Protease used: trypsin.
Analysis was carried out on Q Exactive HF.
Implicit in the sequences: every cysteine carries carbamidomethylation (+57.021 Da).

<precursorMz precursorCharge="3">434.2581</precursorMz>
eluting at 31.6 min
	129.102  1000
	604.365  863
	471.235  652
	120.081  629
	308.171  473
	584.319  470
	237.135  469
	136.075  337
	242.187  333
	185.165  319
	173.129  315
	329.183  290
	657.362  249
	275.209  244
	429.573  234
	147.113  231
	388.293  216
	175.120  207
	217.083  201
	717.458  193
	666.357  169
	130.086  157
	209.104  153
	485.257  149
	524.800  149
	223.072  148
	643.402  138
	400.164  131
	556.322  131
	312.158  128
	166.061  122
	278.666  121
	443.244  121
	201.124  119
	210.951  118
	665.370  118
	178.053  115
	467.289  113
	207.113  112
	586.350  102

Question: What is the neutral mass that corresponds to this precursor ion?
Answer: Multiplying (m/z − 1.00728) by 3 gives a neutral mass of 1299.752 Da.

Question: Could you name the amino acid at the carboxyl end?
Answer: That is lysine (K).

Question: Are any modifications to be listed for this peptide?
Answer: The answer is no.

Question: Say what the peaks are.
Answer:
y1 +K: 147.113
y2 +K: 275.209
y3 +L: 388.293
y5 +SE: 604.365
y6 +I: 717.458
b2 +VH: 237.135
b3 +A: 308.171
b4 +Y: 471.235
b5 +I: 584.319
y1-H2O: 129.102
y1-NH3: 130.086
y5-H2O: 586.350
a4: 443.244
a5: 556.322
int(IS-CO): 173.129
int(IS): 201.124
int(HA): 209.104
int(SE): 217.083
int(LK): 242.187
Y immonium: 136.075

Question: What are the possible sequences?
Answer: VHAYIISELKK, probability 99%

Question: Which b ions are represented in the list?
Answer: b2, b3, b4 and b5.